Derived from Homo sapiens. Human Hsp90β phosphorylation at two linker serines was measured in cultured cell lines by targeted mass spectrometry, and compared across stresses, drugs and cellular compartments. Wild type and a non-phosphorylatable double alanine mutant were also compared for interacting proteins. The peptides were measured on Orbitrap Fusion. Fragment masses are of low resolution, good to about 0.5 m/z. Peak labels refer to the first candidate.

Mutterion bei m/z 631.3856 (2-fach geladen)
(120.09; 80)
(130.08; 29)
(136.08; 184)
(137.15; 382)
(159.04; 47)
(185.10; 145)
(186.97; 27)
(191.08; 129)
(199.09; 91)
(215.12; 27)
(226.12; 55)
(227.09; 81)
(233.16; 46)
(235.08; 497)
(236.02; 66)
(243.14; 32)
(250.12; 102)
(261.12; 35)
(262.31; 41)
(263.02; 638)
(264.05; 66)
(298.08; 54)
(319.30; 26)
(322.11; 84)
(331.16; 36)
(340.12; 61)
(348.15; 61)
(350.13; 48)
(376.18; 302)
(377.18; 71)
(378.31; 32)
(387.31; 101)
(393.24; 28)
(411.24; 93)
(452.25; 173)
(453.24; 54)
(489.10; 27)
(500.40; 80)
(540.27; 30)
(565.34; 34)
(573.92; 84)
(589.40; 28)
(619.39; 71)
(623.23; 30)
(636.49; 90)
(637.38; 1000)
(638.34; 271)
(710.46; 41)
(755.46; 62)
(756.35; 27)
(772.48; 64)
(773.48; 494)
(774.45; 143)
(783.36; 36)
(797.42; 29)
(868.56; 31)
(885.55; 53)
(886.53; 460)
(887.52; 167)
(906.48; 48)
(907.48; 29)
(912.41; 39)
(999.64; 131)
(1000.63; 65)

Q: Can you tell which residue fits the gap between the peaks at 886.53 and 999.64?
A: Observed 113.11, residue mass 113.08, matched to leucine or isoleucine (L/I).

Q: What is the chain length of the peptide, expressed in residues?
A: Peptide length = 10 residues.

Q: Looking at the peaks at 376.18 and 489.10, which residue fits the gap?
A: The observed gap, 112.92, agrees with the residue mass of leucine or isoleucine (L/I), 113.08.

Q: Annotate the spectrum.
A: y1 +R(+10.01) 185.10, y2 +L 298.08, y3 +L 411.24, y4 +E 540.27, y5 +P 637.38, y5++ 319.30, y6 +K(+8.01) 773.48, y6++ 387.31, y7 +L 886.53, y8 +L 999.64, y8++ 500.40, y9++ +F 573.92, b2 +DF 263.02, b3 +L 376.18, b4 +L 489.10, y3-H2O 393.24, y5-H2O 619.39, y6-H2O 755.46, y7-H2O 868.56, a2 235.08, a3 348.15, imm(F) 120.09, b3 13C 377.18, y5 13C 638.34, y6 13C 774.45, y7 13C 887.52, y8 13C 1000.63

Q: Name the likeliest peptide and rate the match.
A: DFLLK(+8.01)PELLR(+10.01)
Confidence: 99%

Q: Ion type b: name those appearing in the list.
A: b2, b3 and b4.

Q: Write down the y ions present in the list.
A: y1, y2, y3, y4, y5, y6, y7, y8 and y9.

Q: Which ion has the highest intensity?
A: At m/z 637.38 the ion is y5, which denotes the last 5 residues (PELLR), charge 1+.